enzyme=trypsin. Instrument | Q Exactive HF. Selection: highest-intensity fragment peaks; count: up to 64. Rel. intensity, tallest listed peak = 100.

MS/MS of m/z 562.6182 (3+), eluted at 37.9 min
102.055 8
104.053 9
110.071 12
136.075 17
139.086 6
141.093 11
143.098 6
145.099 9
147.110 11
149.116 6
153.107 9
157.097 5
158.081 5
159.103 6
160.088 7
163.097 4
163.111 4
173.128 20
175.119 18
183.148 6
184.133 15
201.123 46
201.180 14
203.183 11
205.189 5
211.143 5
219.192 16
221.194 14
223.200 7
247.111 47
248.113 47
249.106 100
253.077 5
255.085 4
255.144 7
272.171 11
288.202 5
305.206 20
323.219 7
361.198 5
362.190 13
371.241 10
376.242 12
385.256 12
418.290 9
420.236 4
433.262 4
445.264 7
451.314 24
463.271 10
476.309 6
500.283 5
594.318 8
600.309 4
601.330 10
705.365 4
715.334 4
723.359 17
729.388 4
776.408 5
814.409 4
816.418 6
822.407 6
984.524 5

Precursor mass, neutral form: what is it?
Taking the proton mass 1.00728 off the m/z and then multiplying by 3 gives 1684.833 Da.

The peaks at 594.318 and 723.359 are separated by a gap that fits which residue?
It works out to 129.041, which fits glutamate (E) (residue mass 129.043).

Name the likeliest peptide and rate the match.
(+304.21)-ASMEFSQTDLPR
Confidence: secure, 99%

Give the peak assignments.
- 175.119: y1
- 272.171: y2
- 385.256: y3
- 500.283: y4
- 601.330: y5
- 729.388: y6
- 816.418: y7
- 594.318: b3
- 723.359: b4
- 255.144: y2-NH3
- 445.264: b2-H2O
- 102.055: imm. E
- 104.053: imm. M

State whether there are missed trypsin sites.
No, none.